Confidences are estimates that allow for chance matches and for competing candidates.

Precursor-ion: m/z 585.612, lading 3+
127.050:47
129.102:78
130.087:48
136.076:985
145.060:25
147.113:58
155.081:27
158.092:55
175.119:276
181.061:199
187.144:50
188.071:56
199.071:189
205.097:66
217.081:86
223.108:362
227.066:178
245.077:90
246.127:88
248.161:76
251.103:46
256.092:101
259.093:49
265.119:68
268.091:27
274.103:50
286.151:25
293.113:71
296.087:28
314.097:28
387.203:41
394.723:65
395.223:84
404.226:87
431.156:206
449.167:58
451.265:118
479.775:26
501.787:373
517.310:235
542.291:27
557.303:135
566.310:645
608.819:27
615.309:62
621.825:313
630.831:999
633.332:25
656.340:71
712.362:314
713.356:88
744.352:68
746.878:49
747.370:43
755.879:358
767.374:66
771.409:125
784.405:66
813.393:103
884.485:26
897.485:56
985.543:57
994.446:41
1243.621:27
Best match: EDSYEETIRDLTQR
Confidence in the match: 0.99
Mods: none; Formula: C72H115N21O30; Explained intensity: 75%; Bond coverage: 11 of 13; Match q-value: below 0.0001; Protein: Tropomyosin (DPMN_114642, A0A9D4QRY0); Protein positions: 218-231; Measured neutral mass: 1753.814 Da; Order not fixed by the main ion series: R9-D10, T12-Q13
Interpreted peaks:
136.076 → imm(Y)
158.092 → y(1)-NH3
175.119 → y(1)
217.081 → a(2)
223.108 → internal SY-CO
227.066 → b(2)-H2O
245.077 → b(2)
251.103 → internal SY
259.093 → internal EE
265.119 → internal YE-CO
286.151 → y(2)-NH3
293.113 → internal YE
314.097 → b(3)-H2O
387.203 → y(3)-NH3
394.723 → y(6)²⁺
404.226 → y(3)
451.265 → y(7)²⁺
501.787 → y(8)²⁺
517.310 → y(4)
557.303 → y(9)-H2O²⁺
566.310 → y(9)²⁺
615.309 → y(5)-NH3
621.825 → y(10)-H2O²⁺
630.831 → y(10)²⁺
712.362 → y(11)²⁺
746.878 → y(12)-H2O²⁺
747.370 → y(12)-NH3²⁺
755.879 → y(12)²⁺
771.409 → y(6)-NH3
813.393 → y(13)²⁺
985.543 → y(8)-NH3
1243.621 → y(10)-NH3

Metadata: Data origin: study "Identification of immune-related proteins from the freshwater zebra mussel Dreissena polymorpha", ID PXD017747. The sample derives from Dreissena polymorpha. Digestion: trypsin. Instrument | Q Exactive HF.